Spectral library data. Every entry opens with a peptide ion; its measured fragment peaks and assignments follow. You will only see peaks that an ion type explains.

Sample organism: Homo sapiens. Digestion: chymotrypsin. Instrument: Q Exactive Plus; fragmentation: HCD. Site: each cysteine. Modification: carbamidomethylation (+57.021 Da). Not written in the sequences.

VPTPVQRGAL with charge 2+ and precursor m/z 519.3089
• [101.0711, 64] (immonium Q)
• [132.1018, 62] (y_1)
• [169.1334, 228] (a_2)
• [197.1281, 265] (b_2)
• [280.1653, 36] (b_3-H2O)
• [298.1749, 120] (b_3)
• [370.7240, 510] (y_7++)
• [395.2278, 29] (b_4)
• [412.2429, 112] (y_8-H2O++)
• [421.2463, 101] (y_8++)
• [469.7736, 226] (y_9++)
• [544.3216, 120] (y_5)
• [643.3917, 70] (y_6)
• [740.4404, 999] (y_7)
• [841.4865, 350] (y_8)
• [938.5410, 103] (y_9)
Confidence in the match: 99%

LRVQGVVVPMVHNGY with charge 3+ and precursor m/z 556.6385
• [101.0714, 54] (immonium Q)
• [104.0531, 63] (immonium M)
• [110.0715, 202] (immonium H)
• [136.0755, 212] (immonium Y)
• [182.0809, 153] (y_1)
• [239.1028, 45] (y_2)
• [269.1609, 43] (b_5-NH3++)
• [277.6750, 36] (b_5++)
• [327.2048, 168] (b_6++)
• [353.1443, 39] (y_3)
• [400.6755, 67] (y_7-NH3++)
• [409.1848, 307] (y_7++)
• [465.2238, 145] (internal-PMVH)
• [473.1754, 68] (y_4-NH3)
• [490.2038, 242] (y_4)
• [497.3165, 40] (b_4)
• [554.3406, 155] (b_5)
• [572.2402, 52] (y_5-NH3)
• [579.2712, 83] (internal-PMVHN)
• [589.2695, 90] (y_5)
• [625.4153, 115] (a_6)
• [653.4100, 537] (b_6)
• [720.3080, 70] (y_6)
• [724.4805, 286] (a_7)
• [752.4764, 999] (b_7)
• [800.3358, 98] (y_7-NH3)
• [817.3638, 680] (y_7)
• [823.5483, 159] (a_8)
• [851.5465, 225] (b_8)
• [916.4249, 48] (y_8)
Confidence in the match: 98%